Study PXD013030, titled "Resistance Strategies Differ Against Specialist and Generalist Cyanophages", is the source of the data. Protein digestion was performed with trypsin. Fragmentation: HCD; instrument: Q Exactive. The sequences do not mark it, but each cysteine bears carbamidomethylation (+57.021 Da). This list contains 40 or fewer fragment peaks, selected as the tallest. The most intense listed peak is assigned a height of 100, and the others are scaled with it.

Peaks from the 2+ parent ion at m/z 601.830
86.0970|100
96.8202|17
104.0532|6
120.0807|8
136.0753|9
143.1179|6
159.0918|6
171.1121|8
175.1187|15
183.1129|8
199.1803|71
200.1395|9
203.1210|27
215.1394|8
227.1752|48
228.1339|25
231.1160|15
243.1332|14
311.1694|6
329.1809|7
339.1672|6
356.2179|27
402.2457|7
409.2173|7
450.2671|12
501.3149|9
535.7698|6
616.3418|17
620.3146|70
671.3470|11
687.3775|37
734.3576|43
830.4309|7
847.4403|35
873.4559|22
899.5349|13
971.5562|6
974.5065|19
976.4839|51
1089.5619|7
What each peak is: 86.0970: L/I immonium | 120.0807: F immonium | 175.1187: y1 | 199.1803: a2 | 200.1395: int(LN-CO) | 215.1394: int(LE-CO) | 227.1752: b2 | 228.1339: int(LN) | 243.1332: int(LE) | 356.2179: b3 | 409.2173: y3 | 620.3146: y5 | 734.3576: y6 | 847.4403: y7 | 976.4839: y8 | 1089.5619: y9
Best hit: LLELNPNSFR
Match confidence: 0.99
Also possible: -
Intensity explained: 65%; Bonds covered: 7 of 9; Observed mass: 1201.645 Da; Residues whose order the peaks leave open: P6-N7, S8-F9